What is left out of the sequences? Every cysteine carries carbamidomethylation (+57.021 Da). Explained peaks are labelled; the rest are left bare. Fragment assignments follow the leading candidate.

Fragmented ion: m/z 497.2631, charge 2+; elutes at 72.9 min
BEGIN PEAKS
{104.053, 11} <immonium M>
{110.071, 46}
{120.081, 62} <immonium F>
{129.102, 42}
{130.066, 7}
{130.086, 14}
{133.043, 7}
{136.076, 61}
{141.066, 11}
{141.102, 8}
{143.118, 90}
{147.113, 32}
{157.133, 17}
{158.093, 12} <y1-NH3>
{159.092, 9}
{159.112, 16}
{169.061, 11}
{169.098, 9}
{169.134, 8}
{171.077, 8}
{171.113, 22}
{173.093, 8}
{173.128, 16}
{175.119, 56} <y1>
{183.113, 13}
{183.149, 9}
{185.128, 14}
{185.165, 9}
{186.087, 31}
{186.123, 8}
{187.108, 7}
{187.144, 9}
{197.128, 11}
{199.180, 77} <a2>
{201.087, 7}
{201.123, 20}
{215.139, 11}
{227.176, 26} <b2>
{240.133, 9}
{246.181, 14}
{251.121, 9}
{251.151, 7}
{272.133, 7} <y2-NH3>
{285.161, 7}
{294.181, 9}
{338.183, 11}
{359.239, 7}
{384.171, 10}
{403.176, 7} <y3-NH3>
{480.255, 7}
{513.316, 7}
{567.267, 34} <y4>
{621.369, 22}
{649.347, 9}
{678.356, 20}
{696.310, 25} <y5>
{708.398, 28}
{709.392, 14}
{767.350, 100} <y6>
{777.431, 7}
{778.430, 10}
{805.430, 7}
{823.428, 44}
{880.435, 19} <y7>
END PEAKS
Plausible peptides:
* LLAEFMNR: 99%
Modified residues: none | Formula: C44H72N12O12S | Matched intensity: 34% | Backbone bonds with an ion: 5 of 7 | Protein match: LysR-type transcriptional regulator (cbbR3, Q1LF46) | Residues: 111-118 | Measured neutral mass: 992.512 Da | Order taken from the database: F5-N7

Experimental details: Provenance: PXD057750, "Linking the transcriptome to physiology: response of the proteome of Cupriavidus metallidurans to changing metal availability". Species sampled: Cupriavidus metallidurans CH34. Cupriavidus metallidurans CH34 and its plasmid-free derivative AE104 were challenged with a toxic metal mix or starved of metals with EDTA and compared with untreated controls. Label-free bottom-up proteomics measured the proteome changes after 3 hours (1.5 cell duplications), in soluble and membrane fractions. Enzymatic digestion was performed using trypsin. Spectra from Orbitrap Exploris 480, fragmentation method HCD.